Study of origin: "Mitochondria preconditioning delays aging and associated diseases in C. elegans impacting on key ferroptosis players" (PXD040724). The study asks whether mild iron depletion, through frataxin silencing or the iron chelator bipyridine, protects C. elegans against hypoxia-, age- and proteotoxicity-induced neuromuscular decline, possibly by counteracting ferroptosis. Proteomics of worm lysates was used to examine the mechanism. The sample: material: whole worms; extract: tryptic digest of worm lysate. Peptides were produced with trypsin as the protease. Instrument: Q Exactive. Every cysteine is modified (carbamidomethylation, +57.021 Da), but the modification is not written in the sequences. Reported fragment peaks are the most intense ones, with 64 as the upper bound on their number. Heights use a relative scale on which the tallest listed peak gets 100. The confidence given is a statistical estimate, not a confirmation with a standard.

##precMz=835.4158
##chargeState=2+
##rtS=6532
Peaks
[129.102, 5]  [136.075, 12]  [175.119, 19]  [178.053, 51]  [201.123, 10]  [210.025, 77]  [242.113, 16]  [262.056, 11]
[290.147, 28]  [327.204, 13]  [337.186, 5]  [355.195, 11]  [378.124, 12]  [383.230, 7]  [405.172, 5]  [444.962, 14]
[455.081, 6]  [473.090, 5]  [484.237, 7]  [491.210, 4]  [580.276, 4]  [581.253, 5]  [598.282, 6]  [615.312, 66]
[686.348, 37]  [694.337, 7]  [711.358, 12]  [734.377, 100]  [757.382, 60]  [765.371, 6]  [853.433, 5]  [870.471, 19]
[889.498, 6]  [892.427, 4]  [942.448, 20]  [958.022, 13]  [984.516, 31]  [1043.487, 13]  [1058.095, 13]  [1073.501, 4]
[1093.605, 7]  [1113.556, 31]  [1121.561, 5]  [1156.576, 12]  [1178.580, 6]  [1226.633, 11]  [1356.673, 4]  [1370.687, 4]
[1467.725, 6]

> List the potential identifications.
MAPGSLENLAAPIDDR
Confidence in the match: 99%

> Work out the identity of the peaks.
y1+ 175.12
SL internal 201.12
PGS internal 242.11
y2+ 290.15
PGSL internal 355.20
y3+ 405.17
y5-NH3+ 598.28
y5+ 615.31
y6+ 686.35
y14++ 734.38
y7+ 757.38
y8-NH3+ 853.43
y8+ 870.47
y9+ 984.52
y10+ 1113.56
y11+ 1226.63
y13+ 1370.69